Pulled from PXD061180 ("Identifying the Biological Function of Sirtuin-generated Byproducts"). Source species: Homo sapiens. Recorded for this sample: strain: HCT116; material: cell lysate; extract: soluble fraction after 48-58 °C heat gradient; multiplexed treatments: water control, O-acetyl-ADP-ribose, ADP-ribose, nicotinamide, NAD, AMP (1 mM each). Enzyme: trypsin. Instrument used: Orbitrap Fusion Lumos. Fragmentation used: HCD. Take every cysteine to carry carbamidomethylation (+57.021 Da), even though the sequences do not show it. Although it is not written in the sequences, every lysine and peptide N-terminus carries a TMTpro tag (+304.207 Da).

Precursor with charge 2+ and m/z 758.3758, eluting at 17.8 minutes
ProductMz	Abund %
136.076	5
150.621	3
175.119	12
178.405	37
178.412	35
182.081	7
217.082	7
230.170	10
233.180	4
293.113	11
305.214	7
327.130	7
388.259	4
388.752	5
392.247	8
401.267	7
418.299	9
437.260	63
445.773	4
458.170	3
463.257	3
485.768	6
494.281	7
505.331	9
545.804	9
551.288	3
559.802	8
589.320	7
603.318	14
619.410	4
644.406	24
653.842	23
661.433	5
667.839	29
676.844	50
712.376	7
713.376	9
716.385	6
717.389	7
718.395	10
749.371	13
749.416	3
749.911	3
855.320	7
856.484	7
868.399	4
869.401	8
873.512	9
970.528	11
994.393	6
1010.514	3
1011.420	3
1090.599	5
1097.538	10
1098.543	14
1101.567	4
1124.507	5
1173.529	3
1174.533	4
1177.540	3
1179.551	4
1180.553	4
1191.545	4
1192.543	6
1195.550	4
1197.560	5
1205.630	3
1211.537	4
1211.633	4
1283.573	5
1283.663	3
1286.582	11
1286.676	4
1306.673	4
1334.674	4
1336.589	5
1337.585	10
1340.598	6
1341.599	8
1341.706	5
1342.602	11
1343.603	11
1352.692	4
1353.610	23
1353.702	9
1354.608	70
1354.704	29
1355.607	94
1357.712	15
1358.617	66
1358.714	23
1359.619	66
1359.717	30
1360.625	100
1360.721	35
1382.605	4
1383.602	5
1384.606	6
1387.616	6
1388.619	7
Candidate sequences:
1) SIRPDNMSEY (almost certain, 99%)
Chemical formula: C58[13C]7H103N15[15N]2O22S; Error: +0.7 ppm; Matched intensity: 22%; Backbone bonds with an ion: 8 of 9
Labelled peaks:
136.08 imm. Y
182.08 y1
293.11 y2-H2O
305.21 tag ion
327.13 internal-PDN
392.25 b1
437.26 b5²⁺
458.17 internal-PDNM
485.77 b6-NH3²⁺
494.28 b6²⁺
505.33 b2
551.29 b7-NH3²⁺
559.80 b7²⁺
603.32 b8²⁺
644.41 b3-NH3
661.43 b3
667.84 b9²⁺
749.37 prec-H2O²⁺
855.32 y7
856.48 b5-NH3
873.51 b5
970.53 b6-NH3
994.39 y8-NH3
1011.42 y8
1101.57 b7-NH3
1124.51 y9
1205.63 b8
1306.67 a9
1334.67 b9